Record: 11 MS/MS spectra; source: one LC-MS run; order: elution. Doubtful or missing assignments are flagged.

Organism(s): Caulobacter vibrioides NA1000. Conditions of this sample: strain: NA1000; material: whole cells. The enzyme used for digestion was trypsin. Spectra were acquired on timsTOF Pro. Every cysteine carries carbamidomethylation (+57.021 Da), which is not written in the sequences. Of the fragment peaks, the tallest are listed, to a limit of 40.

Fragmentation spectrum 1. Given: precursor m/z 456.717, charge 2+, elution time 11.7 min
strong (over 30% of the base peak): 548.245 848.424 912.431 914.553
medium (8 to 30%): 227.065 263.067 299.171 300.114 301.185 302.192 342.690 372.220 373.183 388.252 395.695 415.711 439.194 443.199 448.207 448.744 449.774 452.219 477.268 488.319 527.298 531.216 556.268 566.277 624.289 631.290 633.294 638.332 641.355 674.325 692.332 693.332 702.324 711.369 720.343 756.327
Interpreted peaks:
301.185,y(3)-CH4SO
448.207,p-NH3²⁺
531.216,b(4)-NH3
548.245,b(4)
702.324,b(6)-CH4SO
756.327,y(6)
Best match: RFEDM(+15.99)AK
Chance of being right: 90%
Formula: C38H61N11O13S | Intensity explained: 21% | Protein match: Aldehyde dehydrogenase (CCNA_00424, A0A0H3C6U9) | Species: Caulobacter vibrioides | Residues whose order the peaks leave open: F2-D4, M5-K7

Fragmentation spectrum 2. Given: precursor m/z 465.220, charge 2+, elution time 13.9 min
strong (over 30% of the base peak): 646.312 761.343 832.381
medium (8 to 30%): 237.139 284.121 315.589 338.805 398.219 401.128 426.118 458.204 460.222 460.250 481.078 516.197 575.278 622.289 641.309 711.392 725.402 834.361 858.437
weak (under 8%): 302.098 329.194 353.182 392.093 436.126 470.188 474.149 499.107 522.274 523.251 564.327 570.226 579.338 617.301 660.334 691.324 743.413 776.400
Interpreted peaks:
284.121,b(3)
302.098,internal DAD
460.250,y(4)
470.188,b(5)
575.278,y(5)
646.312,y(6)
761.343,y(7)
832.381,y(8)
Best match: PADADDVAR
Chance of being right: 90%
Formula: C37H60N12O16 | Intensity explained: 52% | Residues whose order the peaks leave open: D6-R9

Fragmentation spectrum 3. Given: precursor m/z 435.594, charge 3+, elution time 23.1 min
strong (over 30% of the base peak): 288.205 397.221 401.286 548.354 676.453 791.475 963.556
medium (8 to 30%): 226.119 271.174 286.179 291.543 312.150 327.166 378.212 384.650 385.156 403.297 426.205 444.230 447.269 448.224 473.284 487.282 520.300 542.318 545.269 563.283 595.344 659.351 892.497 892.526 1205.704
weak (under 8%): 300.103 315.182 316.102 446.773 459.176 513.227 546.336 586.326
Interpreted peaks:
271.174,y(2)-NH3
288.205,y(2)
401.286,y(3)
444.230,b(8)-NH3²⁺
446.773,y(7)²⁺
473.284,y(8)-H2O²⁺
546.336,y(9)²⁺
548.354,y(4)
676.453,y(5)
791.475,y(6)
892.526,y(7)
963.556,y(8)
1205.704,y(10)
Best match: VNKATDKFIIR
Chance of being right: 99%
Formula: C59H101N17O16 | Intensity explained: 57% | Protein match: Large ribosomal subunit protein uL2 (rplB, B8H4D7) | Species: Caulobacter vibrioides | Residues whose order the peaks leave open: I10-R11

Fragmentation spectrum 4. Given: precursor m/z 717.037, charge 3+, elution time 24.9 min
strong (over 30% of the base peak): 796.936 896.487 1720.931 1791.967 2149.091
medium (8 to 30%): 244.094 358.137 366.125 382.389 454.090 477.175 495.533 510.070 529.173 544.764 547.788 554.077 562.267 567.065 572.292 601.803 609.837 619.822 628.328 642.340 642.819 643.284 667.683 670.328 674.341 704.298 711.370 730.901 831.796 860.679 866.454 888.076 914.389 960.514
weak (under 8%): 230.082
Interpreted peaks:
358.137,b(4)
609.837,y(11)²⁺
670.328,y(6)
704.298,b(7)
711.370,p-NH3³⁺
796.936,y(14)²⁺
866.454,y(8)
896.487,y(16)²⁺
914.389,b(9)-NH3
960.514,y(17)²⁺
1720.931,y(15)
1791.967,y(16)
2149.091,p
Best match: DGGQAQFVQRPVPVAHEASR
Chance of being right: 90%
Formula: C92H145N31O29 | Intensity explained: 63% | Protein match: AraC-family transcription regulator FtrA (ftrA, A0A0H3CCD4) | Species: Caulobacter vibrioides | Residues whose order the peaks leave open: D1-G3, V8-Q9, R10-V12, P13-V14, A15-R20

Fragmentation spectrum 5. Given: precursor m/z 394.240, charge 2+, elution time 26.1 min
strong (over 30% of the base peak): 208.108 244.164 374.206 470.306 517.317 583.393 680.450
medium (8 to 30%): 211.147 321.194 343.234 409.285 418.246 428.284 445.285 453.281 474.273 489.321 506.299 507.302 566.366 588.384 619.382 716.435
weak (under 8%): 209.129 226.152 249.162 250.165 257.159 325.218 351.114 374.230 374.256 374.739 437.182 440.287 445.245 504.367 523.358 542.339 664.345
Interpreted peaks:
244.164,y(2)
343.234,y(3)
374.206,internal PLY
445.245,b(4)
506.299,y(4)
619.382,y(5)
716.435,y(6)
Best match: APLYVPK
Chance of being right: 99%
Formula: C39H62N8O9 | Intensity explained: 28% | Protein match: GT1/WbuB-like N-acetyl-L-fucosamine transferase (CCNA_03998, A0A0H3IZA3) | Species: Caulobacter vibrioides | Residues whose order the peaks leave open: P6-K7

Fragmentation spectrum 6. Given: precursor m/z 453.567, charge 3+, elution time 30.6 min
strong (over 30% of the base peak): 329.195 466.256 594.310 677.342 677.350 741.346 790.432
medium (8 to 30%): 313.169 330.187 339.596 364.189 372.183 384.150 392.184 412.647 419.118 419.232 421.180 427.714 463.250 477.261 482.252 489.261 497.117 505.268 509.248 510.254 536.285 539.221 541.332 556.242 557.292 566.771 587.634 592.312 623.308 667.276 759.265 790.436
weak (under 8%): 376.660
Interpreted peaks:
329.195,y(3)
392.184,internal LDY
427.714,y(7)²⁺
466.256,y(4)
505.268,b(4)
509.248,y(8)²⁺
539.221,internal DYLM(+15.99)
566.771,y(9)²⁺
594.310,y(5)
623.308,y(10)²⁺
677.350,y(6)-CH4SO
741.346,y(6)
790.436,y(7)-CH4SO
Best match: LLDYLM(+15.99)QHPGR
Chance of being right: 99%
Formula: C60H95N17O17S | Intensity explained: 52% | Protein match: Phosphate regulon transcriptional regulatory protein PhoB (phoB, A0A0H3C4Z4) | Species: Caulobacter vibrioides | Residues whose order the peaks leave open: P9-R11

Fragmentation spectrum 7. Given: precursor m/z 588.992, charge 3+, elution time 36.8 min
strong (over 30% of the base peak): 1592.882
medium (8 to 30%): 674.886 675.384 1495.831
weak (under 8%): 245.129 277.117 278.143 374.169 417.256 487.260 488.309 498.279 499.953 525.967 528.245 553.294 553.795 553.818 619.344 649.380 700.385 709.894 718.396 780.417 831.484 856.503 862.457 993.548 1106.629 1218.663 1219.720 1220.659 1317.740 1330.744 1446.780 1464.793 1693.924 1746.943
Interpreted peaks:
245.129,internal PF
277.117,internal FE
374.169,internal PFE
488.309,y(4)
528.245,b(5)-H2O
553.818,y(9)²⁺
674.886,y(11)²⁺
675.384,y(11)²⁺+i
700.385,y(6)
856.503,y(7)
993.548,y(8)
1106.629,y(9)
1219.720,y(10)
1330.744,y(11)-H2O
1495.831,y(12)
1592.882,y(13)
1693.924,y(14)
Best match: ATPFELLHRPDLVEK
Chance of being right: 99%
Formula: C81H129N21O23 | Intensity explained: 79% | Protein match: Uncharacterized protein (CCNA_00236, A0A0H3C339) | Species: Caulobacter vibrioides | Residues whose order the peaks leave open: P10-D11, L12-K15

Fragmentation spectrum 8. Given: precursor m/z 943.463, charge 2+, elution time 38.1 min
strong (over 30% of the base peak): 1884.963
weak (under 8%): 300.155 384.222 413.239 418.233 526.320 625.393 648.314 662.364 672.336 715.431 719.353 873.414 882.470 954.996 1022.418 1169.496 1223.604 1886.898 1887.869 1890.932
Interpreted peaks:
384.222,b(4)
672.336,y(6)
873.414,b(8)
882.470,y(8)
Best match: NVAVIDCTMPLPAEEAR
Chance of being right: 90%
Formula: C79H132N22O27S2 | Intensity explained: 5% | Protein match: Glutamate synthase [NADPH] large chain (gltB, A0A0H3CDU5) | Species: Caulobacter vibrioides | Residues whose order the peaks leave open: N1-V4, I5-T8, P10-L11, P12-R17
Looks chimeric with: AQWVYAFGGGGADGDASMK/2 at m/z 944.42, with b(5) 648.314, b(6) 719.353, y(12) 1022.418, y(13) 1169.496

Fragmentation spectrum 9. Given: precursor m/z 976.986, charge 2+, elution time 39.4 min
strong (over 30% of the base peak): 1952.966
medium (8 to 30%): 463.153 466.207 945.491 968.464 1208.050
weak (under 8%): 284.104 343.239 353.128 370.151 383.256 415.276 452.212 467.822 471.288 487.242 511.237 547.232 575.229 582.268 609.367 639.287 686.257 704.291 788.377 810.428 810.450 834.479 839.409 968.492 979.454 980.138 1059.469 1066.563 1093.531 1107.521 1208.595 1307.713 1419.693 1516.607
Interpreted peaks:
343.239,y(3)
471.288,y(5)
511.237,b(5)-CH4SO
575.229,b(5)
968.464,p-NH3²⁺
1066.563,y(10)
1307.713,y(13)
1952.966,p
Best match: CGPM(+15.99)LAGLAESLEHGAVPK
Chance of being right: 90%
Formula: C83H137N23O27S2 | Intensity explained: 44% | Protein match: Fumarylacetoacetase superfamily protein (CCNA_02614, A0A0H3CB03) | Species: Caulobacter vibrioides | Residues whose order the peaks leave open: C1-L5, G7-A9, E10-H14, G15-A16, V17-K19

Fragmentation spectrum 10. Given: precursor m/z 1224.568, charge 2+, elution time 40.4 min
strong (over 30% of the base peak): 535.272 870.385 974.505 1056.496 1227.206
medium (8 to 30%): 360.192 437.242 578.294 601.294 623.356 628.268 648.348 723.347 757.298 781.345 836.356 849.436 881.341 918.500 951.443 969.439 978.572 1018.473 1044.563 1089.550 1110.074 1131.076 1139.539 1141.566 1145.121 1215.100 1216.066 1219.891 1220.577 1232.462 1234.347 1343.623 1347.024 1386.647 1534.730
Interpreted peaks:
535.272,y(5)
578.294,b(5)
648.348,y(6)
723.347,b(6)-H2O
870.385,b(7)
951.443,b(8)-H2O
969.439,b(8)
974.505,y(10)
1056.496,b(9)
1089.550,y(11)
1139.539,b(10)-H2O
1216.066,p-NH3²⁺
1220.577,y(12)
Best match: LTAEYYEVSTAMDGPTALAM(+15.99)AAR
Chance of being right: 90%
Formula: C105H166N26O37S2 | Intensity explained: 46% | Protein match: Response regulator PleD (pleD, B8GZM2) | Species: Caulobacter vibrioides | Residues whose order the peaks leave open: L1-Y5, Y6-E7, T10-A11, G14-A17, A19-R23

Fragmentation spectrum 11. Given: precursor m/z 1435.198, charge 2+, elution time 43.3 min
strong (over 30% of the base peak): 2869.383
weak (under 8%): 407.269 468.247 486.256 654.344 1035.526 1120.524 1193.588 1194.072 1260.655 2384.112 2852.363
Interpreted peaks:
407.269,y(3)
468.247,b(5)-H2O
486.256,b(5)
654.344,b(7)
1035.526,y(9)
1120.524,b(11)
1260.655,y(12)
2384.112,y(23)
2869.383,p
Best match: VGDTLPAATFM(+15.99)TSTAEGPAPISTDDIFK
Chance of being right: 60%